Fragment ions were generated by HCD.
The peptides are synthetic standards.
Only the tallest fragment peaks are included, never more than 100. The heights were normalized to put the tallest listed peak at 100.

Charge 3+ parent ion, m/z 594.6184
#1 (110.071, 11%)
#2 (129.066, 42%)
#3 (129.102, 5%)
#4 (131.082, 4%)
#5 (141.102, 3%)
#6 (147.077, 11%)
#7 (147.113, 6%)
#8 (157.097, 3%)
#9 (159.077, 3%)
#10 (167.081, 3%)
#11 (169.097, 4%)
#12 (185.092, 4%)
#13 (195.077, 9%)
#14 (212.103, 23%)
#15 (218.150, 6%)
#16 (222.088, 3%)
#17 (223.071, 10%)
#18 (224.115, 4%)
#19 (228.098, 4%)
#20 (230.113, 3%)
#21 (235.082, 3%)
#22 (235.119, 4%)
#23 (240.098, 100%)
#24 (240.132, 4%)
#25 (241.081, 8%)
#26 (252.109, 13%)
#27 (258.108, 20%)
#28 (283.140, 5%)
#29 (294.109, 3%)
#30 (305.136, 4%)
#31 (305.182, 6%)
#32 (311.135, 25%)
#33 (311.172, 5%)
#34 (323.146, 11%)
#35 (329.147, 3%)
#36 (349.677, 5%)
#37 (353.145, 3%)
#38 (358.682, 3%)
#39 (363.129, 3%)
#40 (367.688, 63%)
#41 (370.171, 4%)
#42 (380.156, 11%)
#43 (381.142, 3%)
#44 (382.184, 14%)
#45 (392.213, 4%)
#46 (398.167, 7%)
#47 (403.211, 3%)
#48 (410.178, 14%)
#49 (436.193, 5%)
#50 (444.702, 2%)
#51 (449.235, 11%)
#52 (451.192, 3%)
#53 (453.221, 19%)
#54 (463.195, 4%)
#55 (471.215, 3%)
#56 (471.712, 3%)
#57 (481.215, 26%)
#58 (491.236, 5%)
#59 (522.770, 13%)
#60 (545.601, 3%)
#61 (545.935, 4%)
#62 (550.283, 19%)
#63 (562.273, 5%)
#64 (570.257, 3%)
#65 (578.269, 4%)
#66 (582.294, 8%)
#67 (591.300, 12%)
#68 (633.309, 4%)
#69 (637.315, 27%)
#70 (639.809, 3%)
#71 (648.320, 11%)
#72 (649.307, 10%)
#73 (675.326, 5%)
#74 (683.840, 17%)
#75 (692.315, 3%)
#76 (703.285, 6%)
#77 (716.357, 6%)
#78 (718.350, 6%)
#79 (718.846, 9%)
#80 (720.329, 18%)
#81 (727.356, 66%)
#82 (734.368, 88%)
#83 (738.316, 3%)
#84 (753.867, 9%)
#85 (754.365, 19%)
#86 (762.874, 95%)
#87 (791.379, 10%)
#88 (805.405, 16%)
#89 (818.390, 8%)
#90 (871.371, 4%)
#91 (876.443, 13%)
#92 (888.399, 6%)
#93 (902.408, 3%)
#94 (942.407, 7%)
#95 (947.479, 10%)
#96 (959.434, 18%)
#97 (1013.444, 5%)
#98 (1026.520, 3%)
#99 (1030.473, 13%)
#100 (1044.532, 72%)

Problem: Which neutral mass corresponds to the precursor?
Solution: It comes to 1780.833 Da, via (m/z − 1.00728) × 3.

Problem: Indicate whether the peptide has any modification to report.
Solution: No, nothing to report.

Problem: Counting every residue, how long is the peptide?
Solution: The peptide is 19 residues long.

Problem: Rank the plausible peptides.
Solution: EQASANHPAAAPSTGSSAK
Estimated confidence: 99%

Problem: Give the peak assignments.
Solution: 110.071 [H immonium], 129.102 [y1-H2O+], 131.082 [int. AS-CO], 141.102 [int. PA-CO], 147.113 [y1+], 157.097 [int. PS-CO], 159.077 [int. AS], 167.081 [int. PS-H2O], 169.097 [int. PA], 185.092 [int. PS], 218.150 [y2+], 224.115 [int. NH-CO], 230.113 [a2+], 235.119 [int. HP], 240.098 [b2-H2O+], 240.132 [int. PAA], 241.081 [b2-NH3+], 252.109 [int. NH], 258.108 [b2+], 305.182 [y3+], 311.135 [b3-H2O+], 311.172 [int. PAAA], 323.146 [int. ANH], 329.147 [b3+], 358.682 [y8-H2O++], 367.688 [y8++], 392.213 [y4+], 398.167 [b4-H2O+], 410.178 [int. SANH], 444.702 [b9-H2O++], 449.235 [y5+], 522.770 [y12++], 550.283 [y6+], 582.294 [y13-H2O++], 591.300 [y13++], 637.315 [y7+], 639.809 [y14-NH3++], 648.320 [y14++], 675.326 [y15-NH3++], 683.840 [y15++], 716.357 [y8-H2O+], 718.350 [y16-H2O++], 718.846 [y16-NH3++], 727.356 [y16++], 734.368 [y8+], 738.316 [b7+], 753.867 [y17-H2O++], 754.365 [y17-NH3++], 762.874 [y17++], 805.405 [y9+], 818.390 [y18-NH3++], 876.443 [y10+], 888.399 [b9-H2O+], 947.479 [y11+], 959.434 [b10-H2O+], 1026.520 [y12-H2O+], 1030.473 [b11-H2O+], 1044.532 [y12+]